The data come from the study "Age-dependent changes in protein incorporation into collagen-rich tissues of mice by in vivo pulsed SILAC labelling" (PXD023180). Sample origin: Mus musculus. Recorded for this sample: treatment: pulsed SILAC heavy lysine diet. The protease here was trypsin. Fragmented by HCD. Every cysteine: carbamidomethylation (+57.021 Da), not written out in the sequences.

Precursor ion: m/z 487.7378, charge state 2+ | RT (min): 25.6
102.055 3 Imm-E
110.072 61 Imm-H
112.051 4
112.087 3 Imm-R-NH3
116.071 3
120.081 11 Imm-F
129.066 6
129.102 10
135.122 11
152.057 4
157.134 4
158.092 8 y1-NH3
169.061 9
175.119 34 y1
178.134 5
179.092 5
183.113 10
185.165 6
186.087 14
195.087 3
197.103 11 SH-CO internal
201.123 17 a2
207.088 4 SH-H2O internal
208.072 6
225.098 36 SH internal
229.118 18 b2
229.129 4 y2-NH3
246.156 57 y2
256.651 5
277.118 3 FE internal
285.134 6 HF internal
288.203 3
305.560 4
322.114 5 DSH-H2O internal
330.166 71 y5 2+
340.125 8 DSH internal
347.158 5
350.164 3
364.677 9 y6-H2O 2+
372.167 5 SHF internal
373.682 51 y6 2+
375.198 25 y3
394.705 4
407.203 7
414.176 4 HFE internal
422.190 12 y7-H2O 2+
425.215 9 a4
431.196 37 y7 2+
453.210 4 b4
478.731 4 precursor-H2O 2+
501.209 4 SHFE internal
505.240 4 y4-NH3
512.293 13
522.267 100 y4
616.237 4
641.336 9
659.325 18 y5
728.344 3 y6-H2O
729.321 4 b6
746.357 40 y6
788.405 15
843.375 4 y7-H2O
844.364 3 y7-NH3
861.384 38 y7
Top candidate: IDSHFEAR (99%)
Mods: none | Chemical formula: C42H63N13O14 | Monoisotopic mass: 973.4617 Da | Mass error: -0.7 ppm | Share of listed intensity explained: 81% | Backbone bonds with an ion: 7 of 7 | Source protein: Troponin T, fast skeletal muscle (Tnnt3, Q9QZ47) | Location: 89-96 | Peptide ends: one end was not made by the enzyme